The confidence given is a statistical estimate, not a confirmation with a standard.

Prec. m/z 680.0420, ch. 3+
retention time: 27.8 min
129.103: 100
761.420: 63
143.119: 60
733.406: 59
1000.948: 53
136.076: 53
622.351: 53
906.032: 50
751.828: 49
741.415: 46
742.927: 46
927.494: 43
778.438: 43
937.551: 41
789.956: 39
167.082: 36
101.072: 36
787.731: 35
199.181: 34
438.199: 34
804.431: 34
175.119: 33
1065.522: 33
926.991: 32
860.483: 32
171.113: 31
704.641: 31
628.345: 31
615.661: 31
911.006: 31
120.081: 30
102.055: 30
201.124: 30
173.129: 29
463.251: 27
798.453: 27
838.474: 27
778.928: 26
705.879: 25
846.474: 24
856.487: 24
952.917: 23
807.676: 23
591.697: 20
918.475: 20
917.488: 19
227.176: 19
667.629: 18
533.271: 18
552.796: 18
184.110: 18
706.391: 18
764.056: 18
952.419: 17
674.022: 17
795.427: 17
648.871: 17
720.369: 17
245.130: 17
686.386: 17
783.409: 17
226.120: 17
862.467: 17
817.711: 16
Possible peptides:
1) LKAWEPPQDLVAQVSTQK	strong
Mods: none | Chemical formula: C92H148N24O28 | Theoretical neutral mass: 2037.0895 Da | Explained intensity: 18% | Bond coverage: 5 of 17 | Species: Acididesulfobacillus acetoxydans | Residues the ladder does not order: L1-E5, P6-D9, A12-V14, S15-K18
Ion assignments:
* 463.251 = y4
* 761.420 = y7
* 860.483 = y8
* 705.879 = y13++
* 628.345 = b5
* 533.271 = b9++
* 129.103 = y1-H2O
* 101.072 = Imm-Q
* 102.055 = Imm-E

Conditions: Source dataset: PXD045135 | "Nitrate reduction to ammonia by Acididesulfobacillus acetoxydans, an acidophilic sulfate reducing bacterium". The analysed material came from Acididesulfobacillus acetoxydans. Proteins were cut into peptides with trypsin. Instrument: Orbitrap Exploris 480 (fragmentation by HCD).